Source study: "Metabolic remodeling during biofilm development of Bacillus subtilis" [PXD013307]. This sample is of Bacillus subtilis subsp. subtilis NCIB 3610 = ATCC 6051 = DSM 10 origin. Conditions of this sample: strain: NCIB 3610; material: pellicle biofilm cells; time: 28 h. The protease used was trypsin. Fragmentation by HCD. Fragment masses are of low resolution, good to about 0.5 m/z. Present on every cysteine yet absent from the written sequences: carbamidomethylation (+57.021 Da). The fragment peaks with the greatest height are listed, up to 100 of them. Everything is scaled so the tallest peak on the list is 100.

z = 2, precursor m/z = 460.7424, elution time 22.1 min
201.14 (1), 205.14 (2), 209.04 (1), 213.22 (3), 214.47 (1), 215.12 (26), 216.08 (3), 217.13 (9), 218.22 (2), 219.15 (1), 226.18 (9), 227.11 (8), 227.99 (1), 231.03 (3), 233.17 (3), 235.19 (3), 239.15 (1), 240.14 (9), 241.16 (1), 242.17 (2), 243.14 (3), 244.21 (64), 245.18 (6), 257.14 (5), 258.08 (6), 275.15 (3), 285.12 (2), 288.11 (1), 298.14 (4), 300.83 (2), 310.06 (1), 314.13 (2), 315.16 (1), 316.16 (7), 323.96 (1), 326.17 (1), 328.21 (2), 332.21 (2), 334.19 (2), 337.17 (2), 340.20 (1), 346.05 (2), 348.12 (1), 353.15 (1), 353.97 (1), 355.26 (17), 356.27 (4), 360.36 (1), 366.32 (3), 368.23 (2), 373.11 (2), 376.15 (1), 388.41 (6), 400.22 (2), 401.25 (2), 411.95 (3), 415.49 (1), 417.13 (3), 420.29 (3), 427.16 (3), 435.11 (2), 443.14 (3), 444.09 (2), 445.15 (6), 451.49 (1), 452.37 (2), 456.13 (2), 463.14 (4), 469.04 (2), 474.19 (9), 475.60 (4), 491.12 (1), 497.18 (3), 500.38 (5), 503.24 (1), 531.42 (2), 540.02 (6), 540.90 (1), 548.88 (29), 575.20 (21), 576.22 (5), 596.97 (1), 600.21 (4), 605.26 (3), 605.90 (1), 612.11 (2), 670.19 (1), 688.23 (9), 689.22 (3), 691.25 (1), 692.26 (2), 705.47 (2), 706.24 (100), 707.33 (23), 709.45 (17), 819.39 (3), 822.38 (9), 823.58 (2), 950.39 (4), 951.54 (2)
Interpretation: TIMTTEPK - firm, 99%
PTMs: none | Calculated mass: 919.4685 Da | Precursor error: +1.9 ppm | Matched intensity: 48% | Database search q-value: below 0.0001 | Protein: Stage IV sporulation protein A (spoIVA, P35149) | Location: 67-74 | Taxon: Bacillus subtilis | Residues whose order the peaks leave open: P7-K8
Peak annotations:
| m/z | ion |
|---|---|
| 215.12 | b2 |
| 226.18 | y2-H2O |
| 244.21 | y2 |
| 346.05 | b3 |
| 373.11 | y3 |
| 474.19 | y4 |
| 575.20 | y5 |
| 576.22 | y5 iso1 |
| 688.23 | y6-H2O |
| 706.24 | y6 |
| 707.33 | y6 iso1 |
| 819.39 | y7 |